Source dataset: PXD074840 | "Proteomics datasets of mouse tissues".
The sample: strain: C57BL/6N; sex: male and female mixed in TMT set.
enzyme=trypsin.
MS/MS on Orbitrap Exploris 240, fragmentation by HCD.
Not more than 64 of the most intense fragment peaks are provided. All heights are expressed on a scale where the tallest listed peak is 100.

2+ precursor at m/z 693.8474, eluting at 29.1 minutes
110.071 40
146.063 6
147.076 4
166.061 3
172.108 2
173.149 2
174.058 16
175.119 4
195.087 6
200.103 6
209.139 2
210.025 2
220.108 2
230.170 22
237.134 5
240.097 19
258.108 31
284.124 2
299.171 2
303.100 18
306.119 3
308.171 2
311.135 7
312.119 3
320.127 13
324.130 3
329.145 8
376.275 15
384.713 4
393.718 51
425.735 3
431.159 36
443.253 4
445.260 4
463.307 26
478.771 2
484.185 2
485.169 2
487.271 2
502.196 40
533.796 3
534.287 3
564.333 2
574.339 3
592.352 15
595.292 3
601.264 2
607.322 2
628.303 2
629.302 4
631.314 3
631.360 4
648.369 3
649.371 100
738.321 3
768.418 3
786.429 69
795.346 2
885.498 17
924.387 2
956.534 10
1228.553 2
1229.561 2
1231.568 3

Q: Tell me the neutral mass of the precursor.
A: In daltons, 1385.680, from (m/z − 1.00728) × 2.

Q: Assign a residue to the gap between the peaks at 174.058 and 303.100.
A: The peaks are 129.042 apart, matching glutamate (E) with residue mass 129.043.

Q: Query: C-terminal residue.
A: It is lysine (K).

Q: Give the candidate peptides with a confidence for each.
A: (ac)-MEQAVHGESK(tmt) 0.99

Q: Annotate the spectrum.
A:
- imm. H, 110.071
- a1, 146.063
- QA-CO internal, 172.108
- b1, 174.058
- HG internal, 195.087
- QA internal, 200.103
- VH-CO internal, 209.139
- whole tag, 230.170
- VH internal, 237.134
- EQ-H2O internal, 240.097
- EQ internal, 258.108
- QAV internal, 299.171
- b2, 303.100
- HGE-H2O internal, 306.119
- AVH internal, 308.171
- EQA-H2O internal, 311.135
- HGE internal, 324.130
- EQA internal, 329.145
- y1, 376.275
- y5-H2O^2, 384.713
- y5^2, 393.718
- b3, 431.159
- y6^2, 443.253
- y2, 463.307
- y7^2, 478.771
- b4-H2O, 484.185
- b4-NH3, 485.169
- b4, 502.196
- y8-H2O^2, 533.796
- y8-NH3^2, 534.287
- y3-H2O, 574.339
- y3, 592.352
- b5, 601.264
- y9^2, 607.322
- y4-H2O, 631.360
- y4, 649.371
- b6, 738.321
- y5-H2O, 768.418
- y5, 786.429
- b7, 795.346
- y6, 885.498
- b8, 924.387
- y7, 956.534

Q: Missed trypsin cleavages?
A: None present.

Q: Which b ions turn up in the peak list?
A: b1, b2, b3, b4, b5, b6, b7 and b8.

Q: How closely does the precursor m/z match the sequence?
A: The error is -0.7 ppm, given a calculated m/z of 693.8479.